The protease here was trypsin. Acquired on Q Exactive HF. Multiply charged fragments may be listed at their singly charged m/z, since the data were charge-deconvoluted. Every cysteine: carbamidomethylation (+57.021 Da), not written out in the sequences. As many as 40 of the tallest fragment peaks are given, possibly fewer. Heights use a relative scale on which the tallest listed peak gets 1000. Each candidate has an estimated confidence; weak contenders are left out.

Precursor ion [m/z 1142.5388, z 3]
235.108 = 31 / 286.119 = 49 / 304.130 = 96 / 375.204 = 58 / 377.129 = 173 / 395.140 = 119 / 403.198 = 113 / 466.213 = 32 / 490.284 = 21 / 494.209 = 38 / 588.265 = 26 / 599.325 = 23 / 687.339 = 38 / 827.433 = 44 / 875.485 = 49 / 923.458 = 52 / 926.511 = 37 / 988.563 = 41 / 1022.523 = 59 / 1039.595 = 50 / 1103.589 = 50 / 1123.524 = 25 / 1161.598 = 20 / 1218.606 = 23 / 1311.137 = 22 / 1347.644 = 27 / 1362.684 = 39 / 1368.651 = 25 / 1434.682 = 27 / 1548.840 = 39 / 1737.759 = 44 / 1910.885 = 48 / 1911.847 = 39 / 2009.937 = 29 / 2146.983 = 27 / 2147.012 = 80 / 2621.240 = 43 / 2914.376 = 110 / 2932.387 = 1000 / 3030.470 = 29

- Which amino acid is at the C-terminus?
  R, arginine.

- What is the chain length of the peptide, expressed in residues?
  The peptide has 31 residues.

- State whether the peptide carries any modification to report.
  None.

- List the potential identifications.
  * FSCVPVDFEVVHVNSSSTSEDDISNAIMAIR [confident, 99%]

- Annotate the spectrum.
  490.284 y4+ | 875.485 y8+ | 988.563 y9+ | 1103.589 y10+ | 1218.606 y11+ | 1347.644 y12+ | 1434.682 y13+ | 1910.885 y18+ | 2009.937 y19+ | 2147.012 y20+ | 1123.524 y21++ | 2621.240 y24+ | 1311.137 y24++ | 1368.651 y25++ | 2932.387 y27+ | 235.108 b2+ | 395.140 b3+ | 494.209 b4+ | 2914.376 y27-H2O+ | 377.129 b3-H2O+ | 466.213 a4+ | 588.265 PVDFE internal | 687.339 PVDFEV internal

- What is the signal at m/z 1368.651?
  The signal at m/z 1368.651 corresponds to y25++, namely the last 25 residues (DFEVVHVNSSSTSEDDISNAIMAIR), charge 2+.